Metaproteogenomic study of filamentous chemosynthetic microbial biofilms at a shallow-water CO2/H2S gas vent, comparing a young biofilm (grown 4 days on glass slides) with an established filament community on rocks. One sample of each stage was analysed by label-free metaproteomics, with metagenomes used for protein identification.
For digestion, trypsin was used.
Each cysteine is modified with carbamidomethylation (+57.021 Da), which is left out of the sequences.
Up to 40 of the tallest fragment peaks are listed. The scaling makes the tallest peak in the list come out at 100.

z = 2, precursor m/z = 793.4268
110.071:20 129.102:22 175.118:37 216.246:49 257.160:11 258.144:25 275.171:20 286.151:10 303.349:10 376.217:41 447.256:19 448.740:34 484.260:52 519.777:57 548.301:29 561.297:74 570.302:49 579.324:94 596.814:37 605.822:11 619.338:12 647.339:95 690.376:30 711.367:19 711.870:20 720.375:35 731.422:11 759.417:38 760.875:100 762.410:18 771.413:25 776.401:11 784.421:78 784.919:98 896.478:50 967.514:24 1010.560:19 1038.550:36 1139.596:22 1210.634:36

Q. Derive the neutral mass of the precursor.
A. 1584.839 Da, where the mass equals 2 times (m/z − 1.00728).

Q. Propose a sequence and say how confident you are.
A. RGLMTTVHAATATQK (99%)

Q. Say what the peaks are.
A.
- imm H, 110.071
- y1-H2O, 129.102
- y2-H2O, 257.160
- y2-NH3, 258.144
- y2, 275.171
- y3, 376.217
- y4, 447.256
- b8^2, 448.740
- b9^2, 484.260
- b10^2, 519.777
- y5, 548.301
- b11-H2O^2, 561.297
- b11^2, 570.302
- b12-H2O^2, 596.814
- b12^2, 605.822
- y6, 619.338
- b13-H2O^2, 647.339
- y7, 690.376
- b14-H2O^2, 711.367
- b14-H2O^2 M+1, 711.870
- b14^2, 720.375
- a7, 731.422
- b7, 759.417
- prec-H2O^2, 784.421
- prec-NH3^2, 784.919
- b8, 896.478
- b9, 967.514
- a10, 1010.560
- b10, 1038.550
- b11, 1139.596
- b12, 1210.634